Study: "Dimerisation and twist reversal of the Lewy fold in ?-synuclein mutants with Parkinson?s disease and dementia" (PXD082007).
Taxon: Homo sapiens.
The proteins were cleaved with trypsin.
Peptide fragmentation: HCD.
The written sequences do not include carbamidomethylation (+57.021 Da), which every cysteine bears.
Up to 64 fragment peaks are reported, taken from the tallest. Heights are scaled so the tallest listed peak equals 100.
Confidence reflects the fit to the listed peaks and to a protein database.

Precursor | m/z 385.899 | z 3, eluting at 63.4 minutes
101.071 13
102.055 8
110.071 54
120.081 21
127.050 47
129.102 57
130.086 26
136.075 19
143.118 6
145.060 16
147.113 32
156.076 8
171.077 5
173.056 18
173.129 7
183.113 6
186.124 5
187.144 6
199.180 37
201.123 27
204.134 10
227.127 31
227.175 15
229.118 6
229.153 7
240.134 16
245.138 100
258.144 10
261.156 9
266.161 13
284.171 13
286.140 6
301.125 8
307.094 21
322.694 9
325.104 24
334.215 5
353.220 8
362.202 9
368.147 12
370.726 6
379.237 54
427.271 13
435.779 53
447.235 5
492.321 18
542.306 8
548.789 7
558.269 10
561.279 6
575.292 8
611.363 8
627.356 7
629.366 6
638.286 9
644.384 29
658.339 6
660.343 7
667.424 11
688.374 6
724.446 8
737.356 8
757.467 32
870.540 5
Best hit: GDLLLNRVQK
ID confidence: firm, 99%
Molecular formula: C50H90N16O15; Theoretical neutral mass: 1154.6772 Da; Bonds covered: 5 of 9; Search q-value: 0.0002; Source protein: 26S proteasome non-ATPase regulatory subunit 6 (PSMD6, Q15008); Protein positions: 373-382
Peak identities:
- y1, 147.113
- y5, 644.384
- y5(2+), 322.694
- y6, 757.467
- y6(2+), 379.237
- y7(2+), 435.779
- y8(2+), 492.321
- b2, 173.056
- b3, 286.140
- y1-H2O, 129.102
- y1-NH3, 130.086
- y5-NH3, 627.356
- y6-NH3(2+), 370.726
- a2, 145.060
- a3, 258.144
- Imm-Q, 101.071